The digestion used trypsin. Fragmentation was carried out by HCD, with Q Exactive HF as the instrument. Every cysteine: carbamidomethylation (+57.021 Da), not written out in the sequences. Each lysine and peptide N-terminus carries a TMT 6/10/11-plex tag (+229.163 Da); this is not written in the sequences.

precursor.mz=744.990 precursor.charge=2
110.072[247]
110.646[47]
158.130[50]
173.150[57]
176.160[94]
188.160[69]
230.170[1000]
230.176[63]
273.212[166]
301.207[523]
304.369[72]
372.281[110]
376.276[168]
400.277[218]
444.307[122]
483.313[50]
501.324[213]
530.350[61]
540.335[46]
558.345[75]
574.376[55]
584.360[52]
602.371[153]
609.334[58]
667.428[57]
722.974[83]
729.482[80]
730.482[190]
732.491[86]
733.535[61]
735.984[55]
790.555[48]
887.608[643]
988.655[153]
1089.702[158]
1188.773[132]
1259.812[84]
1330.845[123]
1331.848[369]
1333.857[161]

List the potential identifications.
AVTTPGKK
Assignment confidence: secure

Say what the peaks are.
tag ion = 230.170 | y4 = 887.608 | b1 = 301.207 | b2 = 400.277 | b3 = 501.324 | y1 = 376.276 | a1 = 273.212 | y6 = 1089.702 | y5 = 988.655 | b4 = 602.371 | y7 = 1188.773 | y4(2+) = 444.307 | a2 = 372.281 | y2 = 733.535 | a4 = 574.376 | prec-18(2+) = 735.984 | b4-18 = 584.360 | b3-18 = 483.313 | y3 = 790.555